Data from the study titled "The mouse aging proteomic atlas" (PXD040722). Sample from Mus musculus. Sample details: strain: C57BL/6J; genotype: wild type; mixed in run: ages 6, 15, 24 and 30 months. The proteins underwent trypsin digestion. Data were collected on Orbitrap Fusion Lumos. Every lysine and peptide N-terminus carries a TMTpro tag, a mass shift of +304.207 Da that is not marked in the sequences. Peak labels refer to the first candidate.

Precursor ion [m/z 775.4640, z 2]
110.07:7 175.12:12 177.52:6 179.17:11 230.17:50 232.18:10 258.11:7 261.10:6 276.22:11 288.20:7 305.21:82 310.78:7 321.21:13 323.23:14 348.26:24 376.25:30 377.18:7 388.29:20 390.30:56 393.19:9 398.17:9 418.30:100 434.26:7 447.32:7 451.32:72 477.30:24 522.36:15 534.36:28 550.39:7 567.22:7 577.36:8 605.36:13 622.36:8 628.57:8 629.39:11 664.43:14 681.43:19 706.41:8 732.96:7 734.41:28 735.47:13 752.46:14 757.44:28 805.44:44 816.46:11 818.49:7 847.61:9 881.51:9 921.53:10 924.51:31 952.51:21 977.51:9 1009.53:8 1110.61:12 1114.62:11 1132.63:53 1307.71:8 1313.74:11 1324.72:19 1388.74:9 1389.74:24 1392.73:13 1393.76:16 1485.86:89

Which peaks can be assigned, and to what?
* 418.30 = b1
* 305.21 = cleaved tag
* 451.32 = y1
* 390.30 = a1
* 1132.63 = y8
* 664.43 = y3
* 735.47 = y4
* 629.39 = b3
* 1114.62 = y8-H2O
* 921.53 = y6
* 398.17 = internal PNGE
* 550.39 = y2
* 258.11 = internal GEA

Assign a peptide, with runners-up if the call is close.
IPNGEANVK
P(correct): 0.99

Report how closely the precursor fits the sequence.
Calculated m/z: 775.4633; error: +0.9 ppm.

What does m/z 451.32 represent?
The annotation at m/z 451.32 is y1, which stands for the last residue (K), charge 1+.